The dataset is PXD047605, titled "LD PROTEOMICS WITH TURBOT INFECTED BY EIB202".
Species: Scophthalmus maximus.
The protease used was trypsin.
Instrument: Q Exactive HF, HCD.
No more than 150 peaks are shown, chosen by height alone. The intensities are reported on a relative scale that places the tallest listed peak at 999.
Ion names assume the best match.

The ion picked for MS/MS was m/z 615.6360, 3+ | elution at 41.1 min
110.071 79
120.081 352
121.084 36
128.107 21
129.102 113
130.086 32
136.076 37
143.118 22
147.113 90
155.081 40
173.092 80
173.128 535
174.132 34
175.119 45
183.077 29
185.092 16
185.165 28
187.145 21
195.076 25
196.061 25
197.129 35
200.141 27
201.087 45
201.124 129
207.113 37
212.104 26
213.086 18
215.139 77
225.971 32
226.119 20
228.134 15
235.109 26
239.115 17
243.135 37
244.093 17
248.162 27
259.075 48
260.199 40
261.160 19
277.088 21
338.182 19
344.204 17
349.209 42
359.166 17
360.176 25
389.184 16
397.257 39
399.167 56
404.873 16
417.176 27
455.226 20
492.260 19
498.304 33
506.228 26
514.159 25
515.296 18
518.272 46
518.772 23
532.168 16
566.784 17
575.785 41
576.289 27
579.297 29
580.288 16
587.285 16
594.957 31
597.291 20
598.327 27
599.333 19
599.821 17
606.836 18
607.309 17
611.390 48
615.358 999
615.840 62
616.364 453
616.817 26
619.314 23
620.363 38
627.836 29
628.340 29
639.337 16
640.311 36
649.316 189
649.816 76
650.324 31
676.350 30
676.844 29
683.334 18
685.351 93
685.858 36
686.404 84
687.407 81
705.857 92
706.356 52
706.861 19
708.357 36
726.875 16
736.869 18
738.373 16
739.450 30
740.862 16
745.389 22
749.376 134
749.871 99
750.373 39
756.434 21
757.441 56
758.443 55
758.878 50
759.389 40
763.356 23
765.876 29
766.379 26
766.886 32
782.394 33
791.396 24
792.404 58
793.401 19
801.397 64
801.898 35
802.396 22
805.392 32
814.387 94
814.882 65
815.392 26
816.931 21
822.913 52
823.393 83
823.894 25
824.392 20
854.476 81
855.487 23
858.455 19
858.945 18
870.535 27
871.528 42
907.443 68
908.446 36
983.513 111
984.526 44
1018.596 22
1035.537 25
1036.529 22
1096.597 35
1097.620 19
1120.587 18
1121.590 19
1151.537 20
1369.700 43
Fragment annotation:
147.113  y1 +K
260.199  y2 +L
397.257  y3 +H
498.304  y4 +T
611.390  y5 +L
739.450  y6 +Q
854.476  y7 +D
983.513  y8 +E
492.260  y8 2+
1096.597  y9 +L
627.836  y11 2+ +GT
822.913  y14 2+ +EM(ox)N
201.124  b2 +SI
129.102  y1-H2O
130.086  y1-NH3
619.314  y11-NH3 2+
676.350  y12-NH3 2+
749.376  y13-H2O 2+
814.387  y14-NH3 2+
173.128  a2
110.071  imm. H
174.132  a2 13C
628.340  y11 2+ 13C
814.882  y14-NH3 2+ 13C
855.487  y7 13C
Possible sequences:
- SIEM(ox)NGTLEDQLTHLK, fairly high
PTMs: oxidation on M4
Precursor mass error: -6.7 ppm
Bonds covered: 11 of 15
Measured neutral mass: 1843.886 Da
Stretches of unproven order: S1-I2, E3-N5, G6-T7
Further peaks fit a co-eluting peptide: EAFSLFDKDGDGTITTK, charge 3, m/z 615.64; its peaks: b2 201.087, y2 248.162, y3 349.209, y6 620.363, y9 907.443, y10 1035.537